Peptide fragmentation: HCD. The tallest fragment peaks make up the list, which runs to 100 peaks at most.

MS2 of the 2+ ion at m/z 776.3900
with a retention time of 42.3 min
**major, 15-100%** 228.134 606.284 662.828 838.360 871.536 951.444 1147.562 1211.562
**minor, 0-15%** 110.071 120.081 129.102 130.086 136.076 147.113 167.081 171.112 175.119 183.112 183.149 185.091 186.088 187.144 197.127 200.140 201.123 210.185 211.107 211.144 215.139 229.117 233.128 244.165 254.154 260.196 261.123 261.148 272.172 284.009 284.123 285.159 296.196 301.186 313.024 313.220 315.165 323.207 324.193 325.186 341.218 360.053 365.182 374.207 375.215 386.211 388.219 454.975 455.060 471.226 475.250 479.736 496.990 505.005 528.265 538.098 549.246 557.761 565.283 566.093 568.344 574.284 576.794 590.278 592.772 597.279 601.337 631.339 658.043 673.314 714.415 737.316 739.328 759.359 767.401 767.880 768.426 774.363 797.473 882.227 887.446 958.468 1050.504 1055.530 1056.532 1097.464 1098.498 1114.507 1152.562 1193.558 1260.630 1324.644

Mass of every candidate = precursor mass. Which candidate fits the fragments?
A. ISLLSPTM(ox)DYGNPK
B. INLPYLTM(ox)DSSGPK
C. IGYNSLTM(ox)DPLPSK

B, which is INLPYLTM(ox)DSSGPK. Number of matched b and y ions: 3 for A, 19 for B and 2 for C.

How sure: 99%
Annotated peaks: 147.113: y1, 244.165: y2, 301.186: y3, 388.219: y4, 475.250: y5, 590.278: y6, 737.316: y7, 838.360: y8, 951.444: y9, 1114.507: y10, 557.761: y10++, 1211.562: y11, 606.284: y11++, 1324.644: y12, 662.828: y12++, 228.134: b2, 341.218: b3, 601.337: b5, 714.415: b6, 129.102: y1-H2O, 130.086: y1-NH3, 673.314: y7-CH4SO, 774.363: y8-CH4SO, 887.446: y9-CH4SO, 1050.504: y10-CH4SO, 549.246: y10-NH3++, 1147.562: y11-CH4SO, 1193.558: y11-H2O, 574.284: y11-CH4SO++, 597.279: y11-H2O++, 211.107: b2-NH3, 323.207: b3-H2O, 324.193: b3-NH3, 200.140: a2, 313.220: a3, 767.880: precursor-NH3++, 183.149: int(LP-CO), 187.144: int(LT-CO), 197.127: int(LT-H2O), 211.144: int(LP), 215.139: int(LT), 233.128: int(PY-CO), 261.123: int(PY), 325.186: int(NLP), 374.207: int(LPY), 136.076: imm Y